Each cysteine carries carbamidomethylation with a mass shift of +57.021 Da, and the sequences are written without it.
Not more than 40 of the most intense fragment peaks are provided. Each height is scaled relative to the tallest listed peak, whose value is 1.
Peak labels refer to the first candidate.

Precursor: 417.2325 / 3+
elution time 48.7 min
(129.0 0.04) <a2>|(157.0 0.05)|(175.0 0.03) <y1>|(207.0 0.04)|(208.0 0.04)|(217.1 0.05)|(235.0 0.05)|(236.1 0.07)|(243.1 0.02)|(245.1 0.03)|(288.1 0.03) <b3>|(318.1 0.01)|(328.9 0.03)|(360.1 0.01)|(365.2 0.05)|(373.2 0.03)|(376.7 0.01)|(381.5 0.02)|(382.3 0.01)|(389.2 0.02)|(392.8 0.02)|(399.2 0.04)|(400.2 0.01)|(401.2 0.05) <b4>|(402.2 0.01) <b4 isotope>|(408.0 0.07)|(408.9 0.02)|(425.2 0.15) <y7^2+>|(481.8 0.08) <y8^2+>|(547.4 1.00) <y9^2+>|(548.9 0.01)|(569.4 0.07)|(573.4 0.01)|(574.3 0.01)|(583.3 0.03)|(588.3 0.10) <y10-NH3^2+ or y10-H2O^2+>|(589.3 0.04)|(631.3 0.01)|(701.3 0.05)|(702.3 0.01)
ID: GVMIPHQNVVR (confidence 99%)
Theoretical neutral mass: 1248.6761 Da | Matched intensity: 61% | Cleavages seen: 4 of 10 | Source protein: Nonribosomal peptide synthetase DhbF (HNR31_002825, A0A7V9Z8P6) | Observed mass: 1248.676 Da

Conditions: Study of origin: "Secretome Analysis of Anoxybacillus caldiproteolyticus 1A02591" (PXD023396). The sample comes from Thermaerobacillus caldiproteolyticus. Sample details: strain: 1A02591; material: culture supernatant (secretome); medium: casein medium (0.3% casein, 0.2% yeast extract, artificial seawater, pH 7.5); time: 12 h growth at 55°C; extract: TCA/acetone precipitated proteins, trypsin digest; genome: JAEILW000000000. The proteins had been digested by trypsin. Acquisition details: instrument LTQ Orbitrap Elite, fragmentation CID. MS2 resolution: low (0.5 m/z tolerance).